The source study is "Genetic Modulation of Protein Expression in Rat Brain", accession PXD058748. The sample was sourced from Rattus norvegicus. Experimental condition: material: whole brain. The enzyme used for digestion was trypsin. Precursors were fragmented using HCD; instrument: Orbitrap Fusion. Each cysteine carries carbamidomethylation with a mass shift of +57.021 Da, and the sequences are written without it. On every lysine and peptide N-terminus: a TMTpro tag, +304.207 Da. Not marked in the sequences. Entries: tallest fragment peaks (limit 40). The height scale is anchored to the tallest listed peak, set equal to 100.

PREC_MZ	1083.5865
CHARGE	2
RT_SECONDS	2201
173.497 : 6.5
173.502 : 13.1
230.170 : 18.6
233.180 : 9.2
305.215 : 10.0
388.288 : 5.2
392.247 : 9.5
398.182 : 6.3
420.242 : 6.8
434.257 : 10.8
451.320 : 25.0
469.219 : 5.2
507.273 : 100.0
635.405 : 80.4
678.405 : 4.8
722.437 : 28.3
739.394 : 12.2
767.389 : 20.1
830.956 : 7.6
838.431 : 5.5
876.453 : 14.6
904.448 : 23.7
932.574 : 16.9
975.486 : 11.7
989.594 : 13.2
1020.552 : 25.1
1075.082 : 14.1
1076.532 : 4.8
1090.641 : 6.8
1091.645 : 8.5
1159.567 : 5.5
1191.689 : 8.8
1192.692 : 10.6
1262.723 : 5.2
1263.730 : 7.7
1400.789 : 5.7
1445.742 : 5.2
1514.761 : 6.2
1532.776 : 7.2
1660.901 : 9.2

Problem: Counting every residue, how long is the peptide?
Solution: It has 15 residues.

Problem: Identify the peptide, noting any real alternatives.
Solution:
- SDPYHATTGPLSPSK: secure

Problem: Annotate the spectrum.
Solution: whole tag at 305.22, b1 at 392.25, internal PYH at 398.18, y1 at 451.32, internal PYHA at 469.22, b2 at 507.27, y3 at 635.41, y4 at 722.44, a4 at 739.39, b4 at 767.39, a5 at 876.45, b5 at 904.45, y6 at 932.57, b6 at 975.49, y7 at 989.59, precursor-17^2 at 1075.08, b7 at 1076.53, y8 at 1090.64, y8 isotope at 1091.65, b8-18 at 1159.57, y9 at 1191.69, y9 isotope at 1192.69, y10 at 1262.72, y10 isotope at 1263.73